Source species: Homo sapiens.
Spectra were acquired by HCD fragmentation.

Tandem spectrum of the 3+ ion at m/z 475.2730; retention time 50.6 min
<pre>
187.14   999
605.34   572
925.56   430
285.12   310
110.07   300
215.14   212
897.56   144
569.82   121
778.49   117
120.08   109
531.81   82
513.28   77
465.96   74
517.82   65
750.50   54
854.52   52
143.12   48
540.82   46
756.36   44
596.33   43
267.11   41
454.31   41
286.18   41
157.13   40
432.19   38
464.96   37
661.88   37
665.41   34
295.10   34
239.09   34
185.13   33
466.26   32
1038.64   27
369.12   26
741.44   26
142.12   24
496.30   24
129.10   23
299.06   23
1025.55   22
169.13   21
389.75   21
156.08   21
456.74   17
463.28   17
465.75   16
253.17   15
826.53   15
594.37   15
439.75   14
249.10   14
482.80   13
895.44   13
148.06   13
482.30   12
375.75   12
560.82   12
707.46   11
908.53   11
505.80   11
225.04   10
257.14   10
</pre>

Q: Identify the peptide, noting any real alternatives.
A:
#1 TLALLRPNLFHE (99%)

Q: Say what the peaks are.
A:
m/z 110.07: immonium H
m/z 120.08: immonium F
m/z 148.06: y1
m/z 157.13: int LA-CO
m/z 185.13: int LA
m/z 187.14: a2
m/z 215.14: b2
m/z 267.11: y2-H2O
m/z 285.12: y2
m/z 286.18: b3
m/z 432.19: y3
m/z 454.31: int ALLR
m/z 456.74: y7^2+
m/z 513.28: y8^2+
m/z 560.82: y9-H2O^2+
m/z 569.82: y9^2+
m/z 596.33: y10-H2O^2+
m/z 605.34: y10^2+
m/z 661.88: y11^2+
m/z 756.36: y6
m/z 895.44: y7-NH3
m/z 1025.55: y8

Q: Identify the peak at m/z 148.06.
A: The peak at m/z 148.06 is y1: the last residue (E), charge 1+.